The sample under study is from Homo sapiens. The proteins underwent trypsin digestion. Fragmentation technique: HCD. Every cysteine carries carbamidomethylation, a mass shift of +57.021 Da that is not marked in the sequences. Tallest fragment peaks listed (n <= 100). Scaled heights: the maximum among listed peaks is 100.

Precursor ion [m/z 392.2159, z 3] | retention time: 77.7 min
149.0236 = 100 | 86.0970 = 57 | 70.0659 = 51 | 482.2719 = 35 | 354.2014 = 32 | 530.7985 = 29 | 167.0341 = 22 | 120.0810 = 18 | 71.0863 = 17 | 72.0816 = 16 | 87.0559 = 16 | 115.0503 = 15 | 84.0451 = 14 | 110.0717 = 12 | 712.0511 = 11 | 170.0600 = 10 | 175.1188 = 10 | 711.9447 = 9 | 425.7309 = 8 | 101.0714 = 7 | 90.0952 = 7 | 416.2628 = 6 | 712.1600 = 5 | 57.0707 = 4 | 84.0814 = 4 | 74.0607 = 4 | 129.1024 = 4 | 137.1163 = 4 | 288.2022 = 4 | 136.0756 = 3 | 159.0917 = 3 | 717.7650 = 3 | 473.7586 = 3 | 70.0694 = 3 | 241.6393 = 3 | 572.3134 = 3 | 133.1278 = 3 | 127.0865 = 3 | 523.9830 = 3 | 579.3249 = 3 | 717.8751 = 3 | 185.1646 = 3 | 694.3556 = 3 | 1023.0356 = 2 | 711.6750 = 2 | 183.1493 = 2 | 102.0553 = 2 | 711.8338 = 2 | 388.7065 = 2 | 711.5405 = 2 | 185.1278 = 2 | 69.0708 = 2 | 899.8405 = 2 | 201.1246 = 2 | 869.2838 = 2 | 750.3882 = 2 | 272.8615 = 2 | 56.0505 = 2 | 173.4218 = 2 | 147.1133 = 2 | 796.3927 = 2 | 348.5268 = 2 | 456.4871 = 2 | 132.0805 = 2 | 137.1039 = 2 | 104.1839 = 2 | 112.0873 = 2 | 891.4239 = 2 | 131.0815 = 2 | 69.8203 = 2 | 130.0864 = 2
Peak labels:
86.10	imm L/I
70.07	imm P
482.27	y7++
354.20	y8+++
530.80	y8++
87.06	a2
115.05	b2
84.05	imm Q-NH3
175.12	y1
425.73	y6++
101.07	imm Q
416.26	y3
288.20	y2
136.08	imm Y
473.76	y7-NH3++
579.32	y4
694.36	y5
112.09	imm R-NH3
Top candidate: GGPLRDYQIR, probability 99%
Mods: none
Chemical formula: C51H83N17O15
Theoretical neutral mass: 1173.6255 Da
Error: +0.4 ppm
Share of listed intensity explained: 47%
Protein: SWI/SNF-related matrix-associated actin-dependent regulator of chromatin subfamily A member 1 (SMARCA1, P28370)
Species: Homo sapiens
Order not shown by the fragments: none